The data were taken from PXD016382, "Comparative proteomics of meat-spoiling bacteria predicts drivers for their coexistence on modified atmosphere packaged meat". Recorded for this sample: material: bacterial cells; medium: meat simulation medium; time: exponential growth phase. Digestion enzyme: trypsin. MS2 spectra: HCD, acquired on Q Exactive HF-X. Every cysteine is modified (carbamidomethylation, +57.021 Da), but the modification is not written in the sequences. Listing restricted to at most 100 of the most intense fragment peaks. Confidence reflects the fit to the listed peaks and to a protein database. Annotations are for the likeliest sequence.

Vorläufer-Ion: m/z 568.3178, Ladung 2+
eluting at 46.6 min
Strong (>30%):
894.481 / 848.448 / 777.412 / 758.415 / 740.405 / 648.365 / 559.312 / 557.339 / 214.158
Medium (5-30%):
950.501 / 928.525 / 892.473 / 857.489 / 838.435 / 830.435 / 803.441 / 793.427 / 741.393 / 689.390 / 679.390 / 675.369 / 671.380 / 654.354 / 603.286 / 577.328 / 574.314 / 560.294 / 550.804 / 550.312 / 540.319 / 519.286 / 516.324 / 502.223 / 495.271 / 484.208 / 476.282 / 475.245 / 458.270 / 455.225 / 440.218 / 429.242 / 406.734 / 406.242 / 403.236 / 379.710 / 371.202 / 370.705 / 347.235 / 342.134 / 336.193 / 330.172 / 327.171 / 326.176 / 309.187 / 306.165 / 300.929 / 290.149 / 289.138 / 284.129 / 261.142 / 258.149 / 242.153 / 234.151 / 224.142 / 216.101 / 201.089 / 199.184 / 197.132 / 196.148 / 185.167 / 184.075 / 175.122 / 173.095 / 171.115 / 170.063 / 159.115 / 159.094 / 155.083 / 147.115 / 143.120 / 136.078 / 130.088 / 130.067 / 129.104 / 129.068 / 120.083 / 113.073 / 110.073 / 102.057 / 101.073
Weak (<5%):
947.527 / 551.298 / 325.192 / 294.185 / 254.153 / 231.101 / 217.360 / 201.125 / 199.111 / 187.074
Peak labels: 894.481 y7, 559.312 precursor-H2O^2, 214.158 a2, 175.122 y1, 516.324 y4, 136.078 imm(Y), 679.390 y5, 403.236 y3, 793.427 y6, 495.271 y8-H2O^2, 224.142 b2-H2O, 290.149 y2, 603.286 b5-NH3, 242.153 b2, 326.176 b3-NH3, 440.218 b4-NH3, 101.073 a1, 325.192 b3-H2O
Possible identities:
- QITNYLLDR | near certain
Mods: none; Backbone bonds with an ion: 7 of 8; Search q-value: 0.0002
Another precursor seems to contribute: EGIYTVNWR/2 at m/z 569.30, with 187.074 b2, 475.245 y3, 574.314 y4, 675.369 y5, 838.435 y6